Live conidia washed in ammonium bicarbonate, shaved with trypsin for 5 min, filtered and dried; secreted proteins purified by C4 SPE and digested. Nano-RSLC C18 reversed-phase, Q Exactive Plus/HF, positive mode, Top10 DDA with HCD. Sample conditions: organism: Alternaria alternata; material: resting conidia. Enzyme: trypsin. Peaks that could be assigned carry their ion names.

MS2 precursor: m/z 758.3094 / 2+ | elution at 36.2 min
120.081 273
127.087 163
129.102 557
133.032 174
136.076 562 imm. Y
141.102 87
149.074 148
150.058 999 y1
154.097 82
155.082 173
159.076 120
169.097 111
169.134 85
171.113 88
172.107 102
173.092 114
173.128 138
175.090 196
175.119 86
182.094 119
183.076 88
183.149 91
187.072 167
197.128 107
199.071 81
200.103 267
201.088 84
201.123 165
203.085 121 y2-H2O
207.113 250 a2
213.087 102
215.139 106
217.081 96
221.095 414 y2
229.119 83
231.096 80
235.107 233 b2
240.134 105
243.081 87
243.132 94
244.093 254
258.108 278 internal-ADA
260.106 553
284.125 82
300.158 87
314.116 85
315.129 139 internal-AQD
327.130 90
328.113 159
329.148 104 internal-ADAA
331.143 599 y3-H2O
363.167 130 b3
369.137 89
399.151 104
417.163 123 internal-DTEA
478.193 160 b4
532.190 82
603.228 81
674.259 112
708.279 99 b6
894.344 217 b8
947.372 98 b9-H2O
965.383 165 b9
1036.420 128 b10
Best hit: YAQDTEADAAMQAM
Reliability: 99%
Alternatives: none found
PTMs: none
Formula: C61H94N16O25S2
Theoretical neutral mass: 1514.6017 Da
Bond coverage: 9 of 13
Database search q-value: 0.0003
Termini: one end was not made by the enzyme